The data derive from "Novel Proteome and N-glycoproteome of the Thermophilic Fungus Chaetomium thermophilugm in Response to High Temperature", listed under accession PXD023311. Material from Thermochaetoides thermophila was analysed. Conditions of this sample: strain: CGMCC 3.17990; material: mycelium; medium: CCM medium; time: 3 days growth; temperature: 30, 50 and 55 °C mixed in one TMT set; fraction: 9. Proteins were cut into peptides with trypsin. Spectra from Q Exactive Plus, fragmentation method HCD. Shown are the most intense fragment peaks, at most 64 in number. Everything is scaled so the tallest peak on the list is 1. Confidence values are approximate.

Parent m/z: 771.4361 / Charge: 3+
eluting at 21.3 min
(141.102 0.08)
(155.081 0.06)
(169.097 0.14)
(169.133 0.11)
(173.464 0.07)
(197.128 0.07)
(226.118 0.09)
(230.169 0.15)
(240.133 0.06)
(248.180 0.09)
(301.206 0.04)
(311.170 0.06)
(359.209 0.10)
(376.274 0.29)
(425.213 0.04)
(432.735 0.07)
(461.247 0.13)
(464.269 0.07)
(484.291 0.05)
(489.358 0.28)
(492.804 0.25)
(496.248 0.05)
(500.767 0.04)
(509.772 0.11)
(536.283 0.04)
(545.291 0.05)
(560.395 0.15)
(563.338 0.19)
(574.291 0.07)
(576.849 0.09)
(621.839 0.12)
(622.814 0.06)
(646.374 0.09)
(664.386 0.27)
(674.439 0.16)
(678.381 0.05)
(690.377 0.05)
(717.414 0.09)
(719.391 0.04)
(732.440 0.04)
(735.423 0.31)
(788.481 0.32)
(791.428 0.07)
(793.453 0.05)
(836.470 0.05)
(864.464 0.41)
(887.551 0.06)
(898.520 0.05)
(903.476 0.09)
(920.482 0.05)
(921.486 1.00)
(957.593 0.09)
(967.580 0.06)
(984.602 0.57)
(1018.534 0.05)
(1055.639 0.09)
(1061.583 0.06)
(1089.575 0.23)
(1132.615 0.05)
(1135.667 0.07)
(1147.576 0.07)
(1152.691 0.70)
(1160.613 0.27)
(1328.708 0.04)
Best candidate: [+229.1629]-AYVTAEGPAAPAPVNNALK[+229.1629]
Estimated confidence: 0.99
Competing matches: none found
Calculated mass: 2311.2942 Da | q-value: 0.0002 | Protein match: Putative short-chain protein (CTHT_0010790, G0S0P8) | Residues: 262-280 | Species: Chaetomium thermophilum | Order not fixed by the main ion series: none
Peak assignments:
m/z 921.486: b7
m/z 1152.691: y9
m/z 984.602: y7
m/z 864.464: b6
m/z 788.481: y5
m/z 735.423: b5
m/z 376.274: y1
m/z 489.358: y2
m/z 1160.613: b10
m/z 664.386: b4
m/z 492.804: y7²⁺
m/z 1089.575: b9
m/z 563.338: b3
m/z 674.439: y4
m/z 560.395: y3
m/z 230.169: whole tag
m/z 169.097: int(PA)
m/z 169.133: int(PV-CO)
m/z 576.849: y9²⁺
m/z 226.118: int(GPA)
m/z 903.476: b7-H2O
m/z 717.414: b5-H2O
m/z 1055.639: y8
m/z 646.374: b4-H2O
m/z 141.102: int(PA-CO)
m/z 464.269: b2
m/z 197.128: int(PV)
m/z 1135.667: y9-NH3
m/z 155.081: int(GP)
m/z 240.133: int(PAA)
m/z 1061.583: a9
m/z 311.170: int(PVN)
m/z 887.551: y6
m/z 967.580: y7-NH3
m/z 484.291: y7-NH3²⁺
m/z 836.470: a6
m/z 1018.534: b8
m/z 496.248: int(PVNNA)
m/z 1132.615: a10
m/z 1328.708: b12
m/z 301.206: b1
m/z 425.213: int(PVNN)